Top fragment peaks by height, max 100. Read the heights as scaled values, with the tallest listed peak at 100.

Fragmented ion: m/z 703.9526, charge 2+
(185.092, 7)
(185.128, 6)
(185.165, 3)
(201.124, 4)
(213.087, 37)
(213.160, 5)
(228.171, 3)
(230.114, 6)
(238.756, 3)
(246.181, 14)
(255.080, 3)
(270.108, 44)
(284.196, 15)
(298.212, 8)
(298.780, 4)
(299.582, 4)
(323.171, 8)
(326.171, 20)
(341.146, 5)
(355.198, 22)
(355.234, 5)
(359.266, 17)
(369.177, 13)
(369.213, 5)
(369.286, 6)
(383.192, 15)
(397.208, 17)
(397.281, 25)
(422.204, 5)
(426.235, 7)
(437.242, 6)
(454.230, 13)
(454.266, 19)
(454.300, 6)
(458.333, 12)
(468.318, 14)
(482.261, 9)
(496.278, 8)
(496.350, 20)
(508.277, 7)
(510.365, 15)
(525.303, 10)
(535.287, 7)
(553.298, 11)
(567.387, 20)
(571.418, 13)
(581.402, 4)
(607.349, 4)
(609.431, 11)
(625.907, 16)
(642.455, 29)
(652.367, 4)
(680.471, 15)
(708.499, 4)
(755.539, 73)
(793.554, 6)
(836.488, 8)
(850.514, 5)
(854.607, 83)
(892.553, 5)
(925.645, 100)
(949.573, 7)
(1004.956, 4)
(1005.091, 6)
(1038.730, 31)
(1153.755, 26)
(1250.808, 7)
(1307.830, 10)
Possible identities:
1. VGPDLAVLALVIVK	99%
Molecular formula: C67H119N15O17 | Monoisotopic mass: 1405.8908 Da | Error: -0.1 ppm | Share of listed intensity explained: 75% | Bonds covered: 12 of 13 | Source protein: Small ribosomal subunit protein eS6A (RPS6A, P0CX37) | Cleavage: one end was not made by the enzyme | Order taken from the database: V13-K14
Matched peaks: 925.645 [y9] | 854.607 [y8] | 755.539 [y7] | 270.108 [int GPD] | 213.087 [int PD] | 1038.730 [y10] | 642.455 [y6] | 1153.755 [y11] | 397.281 [int LAVL] | 326.171 [int PDL] | 454.266 [a5] | 397.208 [int PDLA] | 359.266 [y3] | 625.907 [y12^2] | 284.196 [int LAV] | 383.192 [int GPDL] | 246.181 [y2] | 571.418 [y5] | 369.177 [b4] | 458.333 [y4] | 553.298 [b6] | 525.303 [a6] | 1307.830 [y13] | 482.261 [b5] | 496.278 [int PDLAV] | 298.212 [int LAL] | 836.488 [b9] | 185.092 [int PD-CO] | 535.287 [b6-H2O] | 949.573 [b10] | 1250.808 [y12] | 185.128 [int LA] | 213.160 [int VL] | 355.234 [int AVLA] | 652.367 [b7] | 185.165 [int VL-CO] | 228.171 [y2-H2O]

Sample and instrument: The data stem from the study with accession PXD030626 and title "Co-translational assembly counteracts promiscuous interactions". The origin of the sample is Saccharomyces cerevisiae. The sample: material: affinity pull-down eluate. The peptides come from proteins digested with trypsin. Spectra were acquired on Orbitrap Fusion Lumos. Fragment peaks have been charge-reduced to 1+ wherever their charge could be determined.